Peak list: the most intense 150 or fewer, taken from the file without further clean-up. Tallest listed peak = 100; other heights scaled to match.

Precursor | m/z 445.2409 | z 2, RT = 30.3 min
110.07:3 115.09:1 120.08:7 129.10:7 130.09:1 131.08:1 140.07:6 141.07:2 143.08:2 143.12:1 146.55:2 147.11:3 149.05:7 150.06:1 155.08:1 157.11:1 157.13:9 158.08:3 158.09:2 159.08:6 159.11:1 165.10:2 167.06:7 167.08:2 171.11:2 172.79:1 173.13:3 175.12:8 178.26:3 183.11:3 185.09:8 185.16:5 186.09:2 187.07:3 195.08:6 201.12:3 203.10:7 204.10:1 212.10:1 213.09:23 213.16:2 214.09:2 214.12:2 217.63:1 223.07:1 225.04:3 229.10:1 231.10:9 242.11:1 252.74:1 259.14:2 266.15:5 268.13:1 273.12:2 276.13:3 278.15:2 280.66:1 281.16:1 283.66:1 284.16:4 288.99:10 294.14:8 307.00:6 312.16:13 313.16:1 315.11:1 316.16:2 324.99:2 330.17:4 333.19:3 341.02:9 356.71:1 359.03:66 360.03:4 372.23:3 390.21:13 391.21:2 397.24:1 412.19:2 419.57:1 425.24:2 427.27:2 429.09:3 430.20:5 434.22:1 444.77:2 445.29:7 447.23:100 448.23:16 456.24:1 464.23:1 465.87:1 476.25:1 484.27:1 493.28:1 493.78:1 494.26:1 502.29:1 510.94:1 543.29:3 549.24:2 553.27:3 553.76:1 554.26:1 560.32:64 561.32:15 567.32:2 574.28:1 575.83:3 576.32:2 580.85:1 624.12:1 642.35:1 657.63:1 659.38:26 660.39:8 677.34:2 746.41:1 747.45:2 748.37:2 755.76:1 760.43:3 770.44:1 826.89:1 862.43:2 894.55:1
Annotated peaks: y5 (447.23) | y6 (560.32) | y7 (659.38) | b2-H2O (213.09) | y5 13C (448.23) | y6 13C (561.32) | y4 (390.21) | b3-H2O (312.16) | b2 (231.10) | y7 13C (660.39) | y1 (175.12) | a2 (203.10) | internal-GT (159.08) | internal-VL-CO (185.16) | y5-NH3 (430.20) | b3 (330.17) | y6-NH3 (543.29) | internal-TV (201.12) | y8 (760.43) | internal-TV-H2O (183.11) | y3 (333.19) | internal-TV-CO (173.13) | y3-NH3 (316.16) | internal-GT-H2O (141.07) | b2-H2O 13C (214.09) | y1-NH3 (158.09) | y2-NH3 (259.14) | b4-H2O (425.24) | internal-LG (171.11) | internal-VL (213.16) | internal-GGGT (273.12) | y4 13C (391.21) | b3-H2O 13C (313.16) | y7-NH3 (642.35) | y6^2 (280.66) | internal-LG-CO (143.12) | internal-GT-CO (131.08) | y1-H2O (157.11) | a2 13C (204.10)
Ranked matches: {"ETVLGGGTR": "99%"}
Calculated mass: 888.4665 Da; Bonds covered: 7 of 8; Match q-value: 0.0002; Protein match: G patch domain-containing protein 4 (GPATCH4, Q5T3I0); Position in protein: 355-363; Species: Homo sapiens; Residues whose order the peaks leave open: G7-T8

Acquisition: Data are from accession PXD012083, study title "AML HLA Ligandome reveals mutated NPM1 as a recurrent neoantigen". The sample was sourced from Homo sapiens. Sample conditions: clinical group: acute myeloid leukemia; extract: HLA-bound peptides (immunoprecipitation). Digestion enzyme: none used. Precursor fragmentation: HCD.